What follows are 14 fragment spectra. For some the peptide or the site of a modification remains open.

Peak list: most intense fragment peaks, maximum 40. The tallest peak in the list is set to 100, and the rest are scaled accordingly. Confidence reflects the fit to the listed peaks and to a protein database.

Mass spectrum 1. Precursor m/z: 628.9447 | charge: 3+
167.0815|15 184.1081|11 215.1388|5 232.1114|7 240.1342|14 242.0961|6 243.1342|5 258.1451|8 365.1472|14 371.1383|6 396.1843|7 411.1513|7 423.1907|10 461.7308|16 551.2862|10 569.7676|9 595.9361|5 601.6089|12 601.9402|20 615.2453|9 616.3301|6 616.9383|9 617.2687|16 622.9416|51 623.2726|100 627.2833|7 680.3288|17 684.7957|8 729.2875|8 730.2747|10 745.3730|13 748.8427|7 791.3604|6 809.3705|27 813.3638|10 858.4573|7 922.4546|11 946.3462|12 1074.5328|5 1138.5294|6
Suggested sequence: QMEKDN[Deamidated]SELEEKM[Oxidation]EK (99%)
Monoisotopic mass: 1883.8129 Da; Precursor error: -0.3 ppm; Intensity explained: 80%; Backbone bonds with an ion: 10 of 14; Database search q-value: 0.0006; Protein's organism: Homo sapiens
Fragment annotation:
623.27,precursor-NH3 3+
622.94,precursor-H2O 3+
809.37,y6
680.33,y5
461.73,y7 2+
365.15,b6-H2O 2+
745.37,y6-CH4SO
946.35,b8-NH3
922.45,y7
730.27,b6-NH3
423.19,y3
551.29,y4
813.36,y13 2+
615.25,b5-NH3
569.77,y9 2+
729.29,b6-H2O
684.80,y11 2+
258.15,y2-H2O
858.46,y7-CH4SO
232.11,a2
627.28,y10 2+
748.84,y12 2+
396.18,y6-H2O 2+
616.33,y5-CH4SO
1138.53,y9
791.36,y6-H2O
242.10,b2-H2O
371.14,b3-H2O
243.13,int(EL)
215.14,int(EL-CO)
1074.53,y9-CH4SO

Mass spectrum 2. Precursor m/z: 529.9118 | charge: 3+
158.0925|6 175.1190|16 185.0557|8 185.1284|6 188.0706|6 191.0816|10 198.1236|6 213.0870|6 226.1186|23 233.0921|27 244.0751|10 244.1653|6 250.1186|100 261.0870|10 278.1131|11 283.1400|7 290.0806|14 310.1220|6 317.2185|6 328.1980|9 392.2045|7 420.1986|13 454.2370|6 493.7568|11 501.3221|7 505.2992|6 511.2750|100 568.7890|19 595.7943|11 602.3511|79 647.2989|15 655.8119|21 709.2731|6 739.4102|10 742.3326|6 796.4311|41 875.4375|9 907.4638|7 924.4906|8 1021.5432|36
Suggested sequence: NYC[Propionamide]DPQGHPSTGLK (90%)
Monoisotopic mass: 1586.7147 Da; Precursor error: -0.7 ppm; Intensity explained: 77%; Backbone bonds with an ion: 9 of 13; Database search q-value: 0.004; Protein's organism: Homo sapiens
Fragment annotation:
511.28,y10 2+
250.12,a2
602.35,y6
796.43,y8
1021.54,y10
226.12,int(PQ)
655.81,y12 2+
568.79,y11 2+
647.30,y12-NH3 2+
290.08,int(C[Propionamide]D)
420.20,int(PQGH)
278.11,b2
261.09,b2-NH3
739.41,y7
924.49,y9
907.46,y9-NH3
283.14,int(PQG)
317.22,y3
198.12,int(PQ-CO)
505.30,y5
454.24,y9-NH3 2+
213.09,int(DP)

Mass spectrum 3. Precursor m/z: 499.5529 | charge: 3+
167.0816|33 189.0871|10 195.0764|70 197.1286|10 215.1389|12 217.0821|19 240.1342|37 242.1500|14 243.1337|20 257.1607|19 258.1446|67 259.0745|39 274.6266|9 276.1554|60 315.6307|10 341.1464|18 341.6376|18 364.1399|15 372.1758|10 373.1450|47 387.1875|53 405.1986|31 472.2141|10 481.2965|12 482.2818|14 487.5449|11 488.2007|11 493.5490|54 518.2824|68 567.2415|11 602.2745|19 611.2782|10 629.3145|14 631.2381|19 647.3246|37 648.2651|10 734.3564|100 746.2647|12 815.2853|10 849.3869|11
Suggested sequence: QM[Oxidation]EKDN[Deamidated]SELEEK (98%)
Monoisotopic mass: 1495.6348 Da; Precursor error: +1.4 ppm; Intensity explained: 72%; Backbone bonds with an ion: 7 of 11; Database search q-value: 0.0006; Protein's organism: Homo sapiens
Fragment annotation:
734.36,y6
518.28,y4
258.14,y2-H2O
276.16,y2
493.55,precursor-H2O 3+
387.19,y3-H2O
373.15,b6-H2O 2+
259.07,b2-NH3
647.32,y5
405.20,y3
243.13,int(EL)
217.08,int(SE)
631.24,b5-NH3
602.27,y10-H2O 2+
341.15,b3-CH4SO
629.31,y5-H2O
215.14,int(EL-CO)
746.26,b6-NH3
849.39,y7
488.20,int(EKDN[Deamidated])
315.63,b5-H2O 2+
372.18,int(ELE)
648.27,b5
189.09,int(SE-CO)
611.28,y10 2+

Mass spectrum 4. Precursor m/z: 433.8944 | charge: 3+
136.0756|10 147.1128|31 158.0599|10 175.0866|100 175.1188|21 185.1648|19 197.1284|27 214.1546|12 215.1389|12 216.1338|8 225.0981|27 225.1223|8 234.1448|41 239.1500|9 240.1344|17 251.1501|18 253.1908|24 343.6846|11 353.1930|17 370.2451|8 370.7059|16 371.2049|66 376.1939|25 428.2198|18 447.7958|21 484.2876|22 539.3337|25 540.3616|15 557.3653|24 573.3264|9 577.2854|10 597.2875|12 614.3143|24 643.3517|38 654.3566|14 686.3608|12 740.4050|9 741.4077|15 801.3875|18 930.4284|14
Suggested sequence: KQLEDW[Oxidation]LHSK (90%)
Monoisotopic mass: 1298.6619 Da; Precursor error: -0.4 ppm; Intensity explained: 46%; Backbone bonds with an ion: 7 of 9; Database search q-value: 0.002; Protein's organism: Homo sapiens
Fragment annotation:
371.20,y3
234.14,y2
147.11,y1
225.10,int(HS)
614.31,b5
484.29,y4
251.15,int(LH)
801.39,y6
428.22,precursor-NH3 3+
240.13,b2-NH3
353.19,y3-H2O
930.43,y7
686.36,y5
597.29,b5-NH3
343.68,y5 2+
577.29,b9 2+
239.15,b2-H2O
370.25,b3
216.13,y2-H2O

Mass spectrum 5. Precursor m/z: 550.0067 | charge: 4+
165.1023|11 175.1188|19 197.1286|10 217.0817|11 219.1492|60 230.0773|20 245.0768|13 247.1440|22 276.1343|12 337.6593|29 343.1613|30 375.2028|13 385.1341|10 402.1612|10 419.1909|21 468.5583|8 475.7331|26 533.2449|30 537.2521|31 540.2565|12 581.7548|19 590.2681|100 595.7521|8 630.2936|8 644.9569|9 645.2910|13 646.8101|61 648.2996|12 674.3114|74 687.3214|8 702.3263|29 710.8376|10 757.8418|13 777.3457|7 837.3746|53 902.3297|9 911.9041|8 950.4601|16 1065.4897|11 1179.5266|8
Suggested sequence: VFQGTDEQLNDLYHN[Ammonia-loss]HQR (45%); else VFQGTDEQLNDLYHNHQ[Ammonia-loss]R (25%)
These differ only in where the modification sits.
Fragment annotation (best match):
590.27,y9 2+
674.31,y5
646.81,y10 2+
219.15,a2
837.37,y6
537.25,y4
533.24,y8 2+
343.16,int(LND)
337.66,y5 2+
702.33,y11-NH3 2+
475.73,y7 2+
247.14,b2
419.19,y6 2+
230.08,int(ND)
175.12,y1
581.75,y9-NH3 2+
950.46,y7
245.08,int(DE)
375.20,b3
276.13,int(FQ)
648.30,b6
1065.49,y8
217.08,int(TD)
402.16,int(QGTD)
710.84,y11 2+
630.29,b6-H2O
1179.53,y9
911.90,y15 2+
777.35,b7

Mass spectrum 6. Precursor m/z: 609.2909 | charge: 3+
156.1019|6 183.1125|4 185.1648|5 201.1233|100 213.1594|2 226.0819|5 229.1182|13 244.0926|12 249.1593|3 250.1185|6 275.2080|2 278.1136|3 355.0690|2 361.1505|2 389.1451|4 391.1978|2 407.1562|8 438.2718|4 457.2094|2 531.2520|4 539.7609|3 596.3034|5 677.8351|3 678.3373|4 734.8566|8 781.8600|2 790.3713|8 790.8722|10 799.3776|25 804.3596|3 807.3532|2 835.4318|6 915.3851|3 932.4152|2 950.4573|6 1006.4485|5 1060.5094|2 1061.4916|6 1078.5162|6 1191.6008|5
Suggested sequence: DIENYIQDGKD[Dehydrated]DYKK (40%); else DIENYIQDGKDD[Dehydrated]YKK (40%); else DIENYIQD[Dehydrated]GKDDYKK (5%)
These differ only in where the modification sits.
Protein's organism: Homo sapiens
Fragment annotation (best match):
201.12,a2
799.38,y13 2+
229.12,b2
244.09,int(EN)
790.87,y13-NH3 2+
790.37,y13-H2O 2+
734.86,y12 2+
407.16,int(ENY)
1061.49,y9-NH3
835.43,y7
1078.52,y9
950.46,y8
250.12,int(NY-CO)
596.30,y10 2+
1191.60,y10
226.08,int(EN-H2O)
389.15,int(ENY-H2O)
438.27,y3
678.34,y11 2+ M+1
531.25,y9-NH3 2+
677.84,y11 2+
278.11,int(NY)
539.76,y9 2+
1060.51,y9-H2O
391.20,int(NYI)
275.21,y2

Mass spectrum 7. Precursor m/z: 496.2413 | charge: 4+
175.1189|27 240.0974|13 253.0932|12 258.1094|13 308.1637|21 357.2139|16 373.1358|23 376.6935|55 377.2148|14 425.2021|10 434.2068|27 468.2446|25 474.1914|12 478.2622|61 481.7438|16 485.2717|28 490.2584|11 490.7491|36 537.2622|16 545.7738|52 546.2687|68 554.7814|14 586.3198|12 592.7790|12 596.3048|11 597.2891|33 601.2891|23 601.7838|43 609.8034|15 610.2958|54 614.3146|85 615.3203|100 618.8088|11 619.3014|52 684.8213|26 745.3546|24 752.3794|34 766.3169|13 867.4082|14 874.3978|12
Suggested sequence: KLDQEMEQLN[Deamidated]HHTTTR (99%)
Monoisotopic mass: 1980.9323 Da; Precursor error: +1.9 ppm; Intensity explained: 86%; Backbone bonds with an ion: 12 of 15; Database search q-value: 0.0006; Protein's organism: Homo sapiens
Fragment annotation:
615.32,y5
614.31,b5
546.27,y9-NH3 2+
478.26,y4
376.69,y6 2+
610.30,y10-H2O 2+
545.77,y9-H2O 2+
619.30,y10 2+
490.75,y8 2+
752.38,y6
597.29,b5-NH3
485.27,b4
434.21,y7 2+
175.12,y1
684.82,y11 2+
468.24,b4-NH3
745.35,b6
373.14,int(DQE)
308.16,y5 2+
357.21,b3
481.74,y8-H2O 2+
554.78,y9 2+
377.21,y3
867.41,y7
240.10,int(QE-H2O)
258.11,int(QE)
586.32,a5
874.40,b7
253.09,int(N[Deamidated]H)
596.30,b5-H2O
425.20,y7-H2O 2+

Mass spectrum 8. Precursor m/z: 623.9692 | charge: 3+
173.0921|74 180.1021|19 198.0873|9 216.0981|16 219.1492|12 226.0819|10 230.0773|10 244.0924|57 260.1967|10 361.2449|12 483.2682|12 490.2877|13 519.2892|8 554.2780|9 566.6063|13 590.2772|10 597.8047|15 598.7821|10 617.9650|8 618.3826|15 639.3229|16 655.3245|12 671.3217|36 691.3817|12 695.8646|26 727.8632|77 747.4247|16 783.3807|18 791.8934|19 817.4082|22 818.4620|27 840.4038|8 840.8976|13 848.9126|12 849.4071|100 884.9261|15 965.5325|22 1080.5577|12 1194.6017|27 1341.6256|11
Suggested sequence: TAN[Deamidated]QLM[Oxidation]NDFAEKETLK (95%)
Monoisotopic mass: 1868.8826 Da; Precursor error: +1.7 ppm; Intensity explained: 85%; Backbone bonds with an ion: 14 of 15; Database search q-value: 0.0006; Protein's organism: Homo sapiens
Fragment annotation:
849.41,y14 2+
727.86,y12 2+
173.09,b2
244.09,int(N[Deamidated]Q)
671.32,y11 2+
818.46,y7
1194.60,y10
695.86,y12-CH4SO 2+
817.41,y14-CH4SO 2+
965.53,y8
791.89,y13 2+
783.38,y13-NH3 2+
639.32,y11-CH4SO 2+
216.10,int(N[Deamidated]Q-CO)
747.42,y6
884.93,y15 2+
618.38,y5
597.80,y10 2+
840.90,y14-NH3 2+
490.29,y4
566.61,y14 3+
483.27,y8 2+
1080.56,y9
361.24,y3
1341.63,y11
230.08,int(ND)
260.20,y2
840.40,y14-H2O 2+
617.97,precursor-H2O 3+

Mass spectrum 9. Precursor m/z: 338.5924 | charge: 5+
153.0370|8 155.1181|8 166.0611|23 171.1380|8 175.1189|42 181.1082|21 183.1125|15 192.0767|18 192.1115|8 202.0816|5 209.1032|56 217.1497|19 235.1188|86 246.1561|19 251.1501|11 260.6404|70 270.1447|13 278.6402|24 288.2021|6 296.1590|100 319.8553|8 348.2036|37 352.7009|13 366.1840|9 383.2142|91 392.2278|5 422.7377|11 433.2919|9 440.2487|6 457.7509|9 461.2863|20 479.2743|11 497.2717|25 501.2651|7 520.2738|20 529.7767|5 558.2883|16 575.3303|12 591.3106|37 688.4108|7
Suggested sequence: LPHIIGGSD[Dehydrated]LIAHHAR (80%); else LPHIIGGS[Dehydrated]DLIAHHAR (10%)
These differ only in where the modification sits.
Protein's organism: Homo sapiens
Fragment annotation (best match):
296.16,y5 2+
383.21,y3
235.12,int(PH)
260.64,y4 2+
209.10,int(AH)
175.12,y1
591.31,y5
348.20,b3
181.11,int(AH-CO)
520.27,y4
461.29,b4
246.16,y2
558.29,y11 2+
352.70,y6 2+
575.33,int(PHIIGG)
251.15,int(HI)
366.18,y3-NH3
457.75,y8 2+
433.29,a4
192.11,y3 2+
501.27,y9 2+
688.41,b7
529.78,y10 2+
202.08,int(GGS)

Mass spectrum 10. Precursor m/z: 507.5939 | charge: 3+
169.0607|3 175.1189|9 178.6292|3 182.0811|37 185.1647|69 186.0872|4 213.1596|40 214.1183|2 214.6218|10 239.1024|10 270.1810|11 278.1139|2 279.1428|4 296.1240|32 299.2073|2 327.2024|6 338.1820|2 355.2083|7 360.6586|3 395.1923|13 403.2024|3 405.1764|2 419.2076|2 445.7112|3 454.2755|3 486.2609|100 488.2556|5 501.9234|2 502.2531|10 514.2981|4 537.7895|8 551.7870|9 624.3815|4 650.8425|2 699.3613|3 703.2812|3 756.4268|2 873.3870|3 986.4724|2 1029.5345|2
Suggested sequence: RRDEM[Dioxidation]LGLVPM[Oxidation]R (35%)
Fragment annotation:
486.26,precursor-CH4SO 3+
502.25,b8 2+
214.62,b3 2+
551.79,b9 2+
175.12,y1
355.21,y3-CH4SO
624.38,y6-CH4SO
279.14,b4 2+
873.39,b7-NH3
703.28,b5-NH3
454.28,y4-CH4SO
445.71,b7 2+
360.66,b5 2+
419.21,y3
1029.53,y9-CH4SO
501.92,precursor-NH3 3+
986.47,b8-NH3

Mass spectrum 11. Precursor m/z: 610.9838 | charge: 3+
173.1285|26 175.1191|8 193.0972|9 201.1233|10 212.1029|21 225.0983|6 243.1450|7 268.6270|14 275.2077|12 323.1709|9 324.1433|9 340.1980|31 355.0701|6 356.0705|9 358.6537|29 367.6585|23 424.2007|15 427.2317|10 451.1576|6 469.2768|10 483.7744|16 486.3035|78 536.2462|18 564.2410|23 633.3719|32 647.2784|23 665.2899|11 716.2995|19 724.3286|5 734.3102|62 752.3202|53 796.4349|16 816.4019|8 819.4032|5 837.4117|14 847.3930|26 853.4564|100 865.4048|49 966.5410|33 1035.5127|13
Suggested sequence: HSD[Dehydrated]ELTSLLGYFPNKK (45%); else HSDE[Dehydrated]LTSLLGYFPNKK (35%)
These differ only in where the modification sits.
Protein's organism: Homo sapiens
Fragment annotation (best match):
853.46,y7
486.30,y4
734.31,b7-H2O
752.32,b7
865.40,b8
966.54,y8
633.37,y5
340.20,int(PNK)
847.39,b8-H2O
173.13,int(SL-CO)
367.66,b7-H2O 2+
564.24,b5
647.28,b6-H2O
212.10,int(PN)
536.25,a5
483.77,y8 2+
796.43,y6
424.20,b8-H2O 2+
837.41,a8
1035.51,b10
275.21,y2
665.29,b6
469.28,y4-NH3
427.23,y7 2+
201.12,int(SL)
324.14,b6-H2O 2+
243.15,int(NK)
225.10,b2
451.16,b4
724.33,a7

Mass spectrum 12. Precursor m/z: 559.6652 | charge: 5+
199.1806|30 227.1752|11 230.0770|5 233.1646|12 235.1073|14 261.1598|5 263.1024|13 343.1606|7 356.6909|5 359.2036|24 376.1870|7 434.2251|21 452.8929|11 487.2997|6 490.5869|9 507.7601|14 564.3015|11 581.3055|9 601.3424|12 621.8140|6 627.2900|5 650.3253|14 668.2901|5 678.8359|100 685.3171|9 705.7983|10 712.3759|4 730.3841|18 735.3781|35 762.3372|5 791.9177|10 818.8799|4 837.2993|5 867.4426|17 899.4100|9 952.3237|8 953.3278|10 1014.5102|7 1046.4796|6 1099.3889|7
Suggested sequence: LAQENEVDFILLGGDLFHENKPSR with an iron(III) ion in place of three protons (+52.911 Da) (unlocalised) (90%)
Protein's organism: Homo sapiens
Fragment annotation:
678.84,y12 2+
735.38,y13 2+
199.18,int(IL-CO)
359.20,y3
434.23,y7 2+
730.38,y6
867.44,y7
507.76,y8 2+
650.33,y11 2+
601.34,y5
233.16,int(FI-CO)
452.89,y12 3+
227.18,int(IL)
564.30,y9 2+
791.92,y14 2+
953.33,b8 M+1
490.59,y13 3+
685.32,b6
952.32,b8
343.16,int(NEV)
1014.51,y8
1099.39,b9
376.19,int(DLF)
487.30,y4
621.81,y10 2+
261.16,int(FI)
668.29,b6-NH3
230.08,int(GGD)
356.69,y6-H2O 2+
712.38,y6-H2O

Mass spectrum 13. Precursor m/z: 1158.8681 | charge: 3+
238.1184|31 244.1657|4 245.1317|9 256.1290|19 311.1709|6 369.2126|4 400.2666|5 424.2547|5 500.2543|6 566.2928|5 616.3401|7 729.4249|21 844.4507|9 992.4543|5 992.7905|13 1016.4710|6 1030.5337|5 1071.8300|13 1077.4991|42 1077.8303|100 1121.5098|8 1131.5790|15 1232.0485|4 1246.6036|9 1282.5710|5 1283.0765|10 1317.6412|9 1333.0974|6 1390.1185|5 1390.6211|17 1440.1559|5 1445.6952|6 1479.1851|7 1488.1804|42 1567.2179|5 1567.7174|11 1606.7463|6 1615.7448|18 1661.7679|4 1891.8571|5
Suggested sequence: LMPSAPVNTTTYVADTESEQADTWDLSERPK with a sodium ion in place of a proton (+21.982 Da) (unlocalised) (90%)
Protein's organism: Homo sapiens
Fragment annotation:
1077.83,y29 3+ M+1
1077.50,y29 3+
1488.18,y26 2+
238.12,int(PSA-H2O)
729.42,y6
256.13,int(PSA)
1615.74,y29 2+
1390.62,y24 2+ M+1
1131.58,y9
1567.72,y28 2+ M+1
1283.08,y22 2+ M+1
844.45,y7
1317.64,y11
245.13,b2
1246.60,y10
616.34,y5
1479.19,y26-H2O 2+
500.25,b5
311.17,int(PVN)
1333.10,y23 2+
1445.70,y12
1606.75,y29-H2O 2+
1390.12,y24 2+
1282.57,y22 2+
400.27,y3
1891.86,y16
1567.22,y28 2+
1030.53,y8
566.29,y9 2+
1232.05,y21 2+
244.17,y2
1661.77,y14

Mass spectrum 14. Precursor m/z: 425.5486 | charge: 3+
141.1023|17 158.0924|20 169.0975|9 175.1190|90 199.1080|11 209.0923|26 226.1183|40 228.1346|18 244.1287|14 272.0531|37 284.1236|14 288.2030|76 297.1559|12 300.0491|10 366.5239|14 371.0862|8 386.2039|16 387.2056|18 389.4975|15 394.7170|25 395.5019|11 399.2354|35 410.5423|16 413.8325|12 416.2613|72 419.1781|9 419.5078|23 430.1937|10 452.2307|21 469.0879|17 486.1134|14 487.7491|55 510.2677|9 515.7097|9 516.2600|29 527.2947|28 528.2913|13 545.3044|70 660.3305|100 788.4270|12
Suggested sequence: [Carbamidomethyl]-DKADKDEQIR (35%); else DK[Carbamidomethyl]ADKDEQIR (25%); else DKAD[Carbamidomethyl]KDEQIR (5%)
These differ only in where the modification sits.
Fragment annotation (best match):
660.33,y5
175.12,y1
288.20,y2
416.26,y3
545.30,y4
487.75,y8 2+
399.24,y3-NH3
527.29,y4-H2O
394.72,y6 2+
452.23,y7 2+
158.09,y1-NH3
386.20,y6-NH3 2+
284.12,b2-NH3
244.13,int(DK)
788.43,y6
430.19,b7 2+

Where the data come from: Source organism: Homo sapiens. Crosslinking mass spectrometry of purified recombinant human MRE11-RAD50-NBS1 (MRN) complex bound to DNA in the presence of ATM, to support cryo-EM structural models of DNA end sensing. One crosslinked gel sample was injected twice with two stepped collision energy settings. Protease: trypsin. The mass spectrometer was Orbitrap Exploris 480. Processing: isotope clusters collapsed and converted to charge 1; other peaks left as measured.